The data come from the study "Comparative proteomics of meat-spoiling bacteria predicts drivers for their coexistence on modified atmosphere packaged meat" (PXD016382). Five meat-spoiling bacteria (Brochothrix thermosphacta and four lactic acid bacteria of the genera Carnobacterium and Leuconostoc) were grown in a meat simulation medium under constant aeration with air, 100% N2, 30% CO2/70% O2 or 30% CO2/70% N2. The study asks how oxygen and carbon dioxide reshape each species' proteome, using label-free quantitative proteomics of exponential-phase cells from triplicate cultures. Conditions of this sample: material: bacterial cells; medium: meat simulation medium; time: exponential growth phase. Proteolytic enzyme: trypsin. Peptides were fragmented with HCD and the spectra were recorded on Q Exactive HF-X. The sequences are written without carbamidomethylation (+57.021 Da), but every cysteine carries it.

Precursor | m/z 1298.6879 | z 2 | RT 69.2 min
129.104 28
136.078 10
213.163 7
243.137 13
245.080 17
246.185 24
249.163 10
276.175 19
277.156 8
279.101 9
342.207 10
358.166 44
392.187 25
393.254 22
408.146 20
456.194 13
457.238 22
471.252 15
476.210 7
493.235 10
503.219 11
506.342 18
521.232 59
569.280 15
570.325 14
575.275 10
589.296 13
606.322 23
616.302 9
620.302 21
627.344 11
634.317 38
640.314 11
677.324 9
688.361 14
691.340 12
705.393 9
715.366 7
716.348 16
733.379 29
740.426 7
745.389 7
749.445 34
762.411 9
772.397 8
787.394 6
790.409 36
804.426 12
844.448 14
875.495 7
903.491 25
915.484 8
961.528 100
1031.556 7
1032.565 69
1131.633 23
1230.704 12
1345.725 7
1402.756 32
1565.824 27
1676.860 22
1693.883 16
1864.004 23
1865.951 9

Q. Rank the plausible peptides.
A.
#1 LYDELVGIQYGDVVAPDGWIFKV [99%]

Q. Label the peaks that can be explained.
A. 246.185: y2 +KV | 393.254: y3 +F | 506.342: y4 +I | 749.445: y6 +GW | 961.528: y8 +PD | 1032.565: y9 +A | 1131.633: y10 +V | 1230.704: y11 +V | 1345.725: y12 +D | 1402.756: y13 +G | 1565.824: y14 +Y | 1693.883: y15 +Q | 1864.004: y17 +GI | 277.156: b2 +LY | 392.187: b3 +D | 521.232: b4 +E | 634.317: b5 +L | 790.409: b7 +VG | 903.491: b8 +I | 1031.556: b9 +Q | 1676.860: y15-NH3 | 503.219: b4-H2O | 616.302: b5-H2O | 772.397: b7-H2O | 249.163: a2 | 493.235: a4 | 606.322: a5 | 762.411: a7 | 875.495: a8 | 213.163: internal LV | 243.137: internal EL | 245.080: internal DE | 276.175: internal FK | 279.101: internal YD | 342.207: internal ELV | 358.166: internal DEL | 408.146: internal YDE | 456.194: internal PDGW | 457.238: internal DELV | 569.280: internal PDGWI | 716.348: internal PDGWIF | 136.078: immonium Y

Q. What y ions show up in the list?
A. y2, y3, y4, y6, y8, y9, y10, y11, y12, y13, y14, y15 and y17.